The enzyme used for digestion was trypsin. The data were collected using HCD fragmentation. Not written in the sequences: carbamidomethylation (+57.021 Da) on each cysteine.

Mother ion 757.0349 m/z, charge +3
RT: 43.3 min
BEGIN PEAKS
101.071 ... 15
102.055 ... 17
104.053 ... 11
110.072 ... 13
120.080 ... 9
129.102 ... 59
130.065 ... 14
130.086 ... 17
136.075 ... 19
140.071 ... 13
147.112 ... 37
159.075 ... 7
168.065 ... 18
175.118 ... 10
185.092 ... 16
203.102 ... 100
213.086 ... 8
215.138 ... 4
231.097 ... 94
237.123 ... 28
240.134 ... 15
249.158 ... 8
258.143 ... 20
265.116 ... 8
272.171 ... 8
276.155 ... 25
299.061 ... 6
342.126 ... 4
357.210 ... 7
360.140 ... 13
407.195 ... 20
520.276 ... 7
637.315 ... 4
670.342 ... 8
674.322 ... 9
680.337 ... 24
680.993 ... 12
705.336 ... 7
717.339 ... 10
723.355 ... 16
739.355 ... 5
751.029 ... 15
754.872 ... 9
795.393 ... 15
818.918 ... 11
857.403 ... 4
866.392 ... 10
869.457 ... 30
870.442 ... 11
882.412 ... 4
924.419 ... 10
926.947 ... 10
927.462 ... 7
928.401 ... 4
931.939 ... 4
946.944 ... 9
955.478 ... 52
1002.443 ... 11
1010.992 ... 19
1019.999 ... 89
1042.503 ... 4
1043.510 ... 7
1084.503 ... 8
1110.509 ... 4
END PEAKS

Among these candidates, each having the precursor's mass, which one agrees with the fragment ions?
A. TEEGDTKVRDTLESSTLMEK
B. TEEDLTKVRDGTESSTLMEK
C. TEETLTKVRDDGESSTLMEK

A, sequence TEEGDTKVRDTLESSTLMEK.

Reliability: near certain
Peaks accounted for:
147.112,y1
276.155,y2
407.195,y3
520.276,y4
795.393,y7
924.419,y8
754.872,y13^2+
818.918,y14^2+
869.457,y15^2+
955.478,y17^2+
1019.999,y18^2+
680.337,y18^3+
1084.503,y19^2+
231.097,b2
360.140,b3
931.939,b17^2+
129.102,y1-H2O
130.086,y1-NH3
258.143,y2-H2O
1010.992,y18-H2O^2+
213.086,b2-H2O
342.126,b3-H2O
866.392,b16-H2O^2+
203.102,a2
751.029,prec-H2O^3+
215.138,internal TL
102.055,immonium E
104.053,immonium M